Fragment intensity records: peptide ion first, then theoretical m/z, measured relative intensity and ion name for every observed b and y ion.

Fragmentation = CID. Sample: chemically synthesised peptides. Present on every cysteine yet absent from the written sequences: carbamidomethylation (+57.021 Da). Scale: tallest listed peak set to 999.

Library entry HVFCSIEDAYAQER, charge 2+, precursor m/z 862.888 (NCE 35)
304.162 17 y2
384.203 34 b3
432.220 51 y3
491.217 1 y8++
503.257 105 y4
544.234 51 b4
591.275 1 y10++
611.763 1 b10++
631.266 36 b5
647.282 1 b11++
666.321 132 y5
671.291 17 y11++
711.311 1 b12++
737.358 337 y6
744.350 88 b6
794.359 7 y13++
852.385 171 y7
873.392 49 b7
981.427 238 y8
988.419 218 b8
1059.456 92 b9
1094.511 103 y9
1181.543 202 y10
1222.520 118 b10
1293.557 52 b11
1341.574 203 y11
1421.615 21 b12
1488.642 999 y12
1550.658 41 b13
1587.711 65 y13

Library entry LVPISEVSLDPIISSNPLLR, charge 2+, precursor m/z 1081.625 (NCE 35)
310.213 3 b3
401.287 3 y3
423.297 16 b4
498.340 113 y4
510.329 17 b5
555.338 11 y10++
612.383 31 y5
612.851 31 y11++
639.371 45 b6
669.393 15 y12++
699.415 58 y6
738.440 77 b7
762.443 37 y14++
786.447 222 y7
825.472 56 b8
870.481 48 y16++
899.531 96 y8
927.023 36 y17++
938.556 183 b9
975.549 999 y18++
1012.615 51 y9
1053.583 392 b10
1109.668 519 y10
1150.635 23 b11
1224.695 414 y11
1263.719 52 b12
1337.779 126 y12
1376.804 91 b13
1424.811 272 y13
1463.836 52 b14
1523.879 69 y14
1550.868 22 b15
1652.922 55 y15
1664.911 83 b16
1739.954 24 y16
1761.963 3 b17
1875.047 18 b18
1950.091 2 y18
1988.131 39 b19

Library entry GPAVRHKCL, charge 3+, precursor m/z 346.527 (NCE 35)
132.102 2 y1
155.081 60 b2
226.119 11 b3
241.148 6 b5++
279.147 5 y4++
292.133 14 y2
309.677 8 b6++
325.187 6 b4
357.197 17 y5++
373.725 17 b7++
406.732 98 y6++
420.228 5 y3
442.250 999 y7++
453.740 10 b8++
481.288 3 b5
490.777 29 y8++
557.286 5 y4
618.347 1 b6
713.388 1 y5
746.442 1 b7

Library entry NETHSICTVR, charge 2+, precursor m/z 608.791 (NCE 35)
175.119 42 y1
244.093 129 b2
274.187 35 y2
285.119 9 b5++
324.679 1 y5++
345.140 89 b3
368.195 10 y6++
375.235 91 y3
421.677 6 b7++
436.724 468 y7++
472.201 21 b8++
482.199 149 b4
487.248 696 y8++
535.266 406 y4
551.769 237 y9++
569.231 231 b5
648.350 297 y5
682.315 80 b6
735.382 999 y6
842.346 61 b7
872.441 649 y7
943.394 35 b8
973.488 290 y8
1042.462 73 b9
1102.531 2 y9

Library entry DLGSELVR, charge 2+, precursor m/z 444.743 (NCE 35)
175.119 42 y1
229.118 297 b2
258.661 1 y4++
274.187 59 y2
286.140 40 b3
302.177 3 y5++
330.687 6 y6++
373.172 51 b4
387.229 80 y7++
387.271 80 y3
502.214 27 b5
516.314 102 y4
603.346 84 y5
615.298 31 b6
660.367 999 y6
714.367 49 b7
773.452 1 y7

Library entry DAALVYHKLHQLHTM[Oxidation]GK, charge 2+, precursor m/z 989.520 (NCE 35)
351.170 111 y3
371.193 255 b4
452.217 397 y4
470.261 229 b5
484.243 17 y8++
506.285 27 b9++
589.276 477 y5
604.832 72 y10++
633.324 142 b6
673.362 280 y11++
695.385 16 b12++
702.360 356 y6
754.893 339 y12++
763.915 263 b13++
770.383 589 b7
804.427 368 y13++
814.439 434 b14++
830.419 429 y7
860.969 144 y14++
887.956 616 b15++
896.488 192 y15++
898.478 715 b8
932.007 575 y16++
967.478 949 y8
1011.562 585 b9
1080.562 690 y9
1148.621 757 b10
1208.657 529 y10
1276.680 598 b11
1345.716 514 y11
1389.764 999 b12
1508.779 432 y12
1526.823 541 b13
1607.848 79 y13
1627.870 150 b14
1831.927 12 b16

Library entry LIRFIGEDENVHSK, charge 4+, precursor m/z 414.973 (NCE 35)
117.576 1 y2++
124.406 4 y3+++
147.113 16 y1
157.429 33 y4+++
186.106 18 y3++
192.142 8 b3++
195.443 3 y5+++
227.175 128 b2
234.145 85 y2
235.640 27 y4++
238.457 2 y6+++
265.676 32 b4++
292.661 63 y5++
322.218 179 b5++
338.821 153 y9+++
350.729 48 b6++
357.182 175 y6++
371.204 121 y3
376.516 54 y10+++
383.277 82 b3
415.250 2 b7++
425.539 10 y11+++
470.272 224 y4
472.764 180 b8++
479.217 181 y8++
504.260 36 b13+++
507.728 999 y9++
515.267 618 y13+++
530.345 322 b4
537.285 53 b9++
564.270 47 y10++
584.315 96 y5
594.306 55 b10++
637.804 6 y11++
643.429 131 b5
700.450 41 b6
712.370 3 b12++
713.358 25 y6
772.397 2 y13++
828.385 45 y7
829.493 26 b7
944.520 4 b8
1014.449 1 y9
1073.563 1 b9

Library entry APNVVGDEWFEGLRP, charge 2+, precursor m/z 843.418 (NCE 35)
272.172 61 y2
283.140 24 b3
382.208 119 b4
385.256 9 y3
442.277 112 y4
481.277 127 b5
517.259 3 y8++
538.298 28 b6
571.320 117 y5
603.283 9 y10++
652.817 7 y11++
653.325 73 b7
702.351 23 y12++
718.388 151 y6
759.373 9 y13++
782.368 55 b8
785.886 999 b14++
807.899 96 y14++
904.468 146 y7
968.447 54 b9
1033.510 134 y8
1115.516 46 b10
1148.537 116 y9
1205.559 723 y10
1244.558 82 b11
1301.580 9 b12
1304.627 395 y11
1403.695 46 y12
1414.664 124 b13
1517.738 28 y13
1570.765 5 b14

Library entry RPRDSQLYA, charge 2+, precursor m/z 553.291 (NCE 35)
253.118 161 y2
254.161 243 b2
263.148 260 b4++
306.664 25 b5++
366.202 92 y3
370.694 182 b6++
410.262 102 b3
427.236 392 b7++
475.241 39 y8++
508.767 999 b8++
525.289 703 b4
581.293 109 y5
612.321 22 b5
696.320 7 y6
740.380 16 b6
852.421 129 y7
853.464 74 b7
949.474 158 y8
1016.527 2 b8

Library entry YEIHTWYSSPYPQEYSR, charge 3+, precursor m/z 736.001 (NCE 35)
213.111 1 y3++
262.151 19 y2
272.132 3 b4++
293.113 14 b2
341.661 1 y5++
390.188 590 y6++
406.197 3 b3
415.695 6 b6++
425.214 71 y3
471.719 34 y7++
497.227 33 b7++
520.246 641 y8++
540.743 20 b8++
543.256 24 b4
554.257 93 y4
563.762 235 y9++
584.259 120 b9++
607.278 67 y10++
632.785 92 b10++
644.304 24 b5
682.315 81 y5
688.810 78 y11++
714.317 358 b11++
762.843 14 b12++
779.368 999 y6
826.873 34 b13++
830.383 52 b6
832.373 19 y13++
891.394 36 b14++
900.902 9 y14++
942.432 105 y7
972.926 34 b15++
993.446 93 b7
1016.442 12 b16++
1039.484 442 y8
1080.479 101 b8
1126.516 37 y9
1167.510 330 b9
1213.548 22 y10
1264.563 10 b10
1376.612 1 y11
1427.627 140 b11

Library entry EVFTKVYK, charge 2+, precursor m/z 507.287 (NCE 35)
147.113 52 y1
229.118 154 b2
269.173 1 y4++
303.168 1 b5++
310.176 150 y2
319.697 23 y5++
376.187 22 b3
393.231 568 y6++
409.245 146 y3
434.234 31 b7++
442.766 583 y7++
477.234 31 b4
537.340 130 y4
605.329 26 b5
638.387 244 y5
704.398 35 b6
785.456 999 y6
867.461 152 b7
884.524 71 y7